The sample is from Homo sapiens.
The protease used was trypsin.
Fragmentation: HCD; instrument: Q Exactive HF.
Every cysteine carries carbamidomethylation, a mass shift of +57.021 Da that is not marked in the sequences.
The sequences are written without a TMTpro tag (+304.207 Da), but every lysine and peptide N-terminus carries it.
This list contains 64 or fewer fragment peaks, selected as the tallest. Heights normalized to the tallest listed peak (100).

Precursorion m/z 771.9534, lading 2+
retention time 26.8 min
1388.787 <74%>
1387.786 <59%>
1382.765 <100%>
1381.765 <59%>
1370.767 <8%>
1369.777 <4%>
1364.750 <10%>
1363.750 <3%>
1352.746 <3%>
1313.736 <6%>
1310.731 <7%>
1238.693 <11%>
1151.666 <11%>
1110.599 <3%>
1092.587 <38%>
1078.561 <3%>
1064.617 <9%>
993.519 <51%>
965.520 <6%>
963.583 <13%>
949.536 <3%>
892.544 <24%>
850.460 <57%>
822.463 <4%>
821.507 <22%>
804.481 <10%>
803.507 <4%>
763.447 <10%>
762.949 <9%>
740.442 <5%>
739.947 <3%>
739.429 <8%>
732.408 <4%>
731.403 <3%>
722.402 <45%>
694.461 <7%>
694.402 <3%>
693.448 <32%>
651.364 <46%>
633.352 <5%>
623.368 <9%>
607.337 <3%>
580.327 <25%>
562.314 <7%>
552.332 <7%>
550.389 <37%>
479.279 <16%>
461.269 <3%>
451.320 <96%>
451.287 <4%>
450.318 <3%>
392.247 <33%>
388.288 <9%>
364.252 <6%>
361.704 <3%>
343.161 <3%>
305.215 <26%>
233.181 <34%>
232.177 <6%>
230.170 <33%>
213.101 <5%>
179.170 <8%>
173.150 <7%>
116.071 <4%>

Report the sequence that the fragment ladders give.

Charge 2+ and m/z 771.9534 put the neutral mass of the precursor at 1541.892 Da.

y series (read from the C-terminus; start 19.018, water plus a proton):
y1 451.320: +432.302 = K(+304.21)
y2 550.389: +99.069 = V
y3 693.448: +143.059 = E(+14.02)
y4 821.507: +128.059 = Q
y5 892.544: +71.037 = A
y6 963.583: +71.039 = A
y8 1151.666: +188.083 = a gap that could be S + T
End of the y ladder to MH+: 391.23 = S with the terminal +304.21

We read the b series from the N-terminus, starting from a proton (1.007):
b1 392.247: +391.240 = S with the terminal +304.21
b2 479.279: +87.032 = S
b3 580.327: +101.048 = T
b4 651.364: +71.037 = A
b5 722.402: +71.038 = A
b6 850.460: +128.058 = Q
b7 993.519: +143.059 = E(+14.02)
b8 1092.587: +99.068 = V
Step from the last b ion to MH+ less water: 432.30 = K(+304.21)

Peptide matched to the spectrum: SSTAAQE(+14.02)VK, computed mass 1541.891 Da.

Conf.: 90%
Peak annotations:
451.320: y1
850.460: b6
993.519: b7
651.364: b4
722.402: b5
1092.587: b8
550.389: y2
392.247: b1
693.448: y3
305.215: intact tag
580.327: b3
892.544: y5
821.507: y4
479.279: b2
963.583: y6
1151.666: y8
763.447: p-NH3²⁺
804.481: y4-NH3
623.368: a4
762.949: p-H2O²⁺
552.332: a3
562.314: b3-H2O
364.252: a1
965.520: a7
633.352: b4-H2O
451.287: a2
822.463: a6
343.161: internal-AQE(+14.02)
694.402: a5
461.269: b2-H2O